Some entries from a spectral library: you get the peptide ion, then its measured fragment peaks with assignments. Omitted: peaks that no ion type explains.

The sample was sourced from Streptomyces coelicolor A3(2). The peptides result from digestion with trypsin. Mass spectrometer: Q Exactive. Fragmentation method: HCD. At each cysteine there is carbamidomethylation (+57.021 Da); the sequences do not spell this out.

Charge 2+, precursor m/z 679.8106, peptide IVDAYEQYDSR
101.070  12.9 = Imm-Q / 112.086  9.9 = Imm-R-NH3 / 136.075  77.9 = Imm-Y / 158.091  29.6 = y1-NH3 / 175.117  63.0 = y1 / 185.163  100.0 = a2 / 213.157  12.4 = b2 / 262.149  77.4 = y2 / 328.184  24.3 = b3 / 350.132  9.6 = internal-DAY /
668.288  12.0 = y5 / 797.339  23.8 = y6 / 960.391  39.9 = y7 / 1031.431  23.5 = y8 / 1146.468  56.6 = y9
Probability correct: 0.99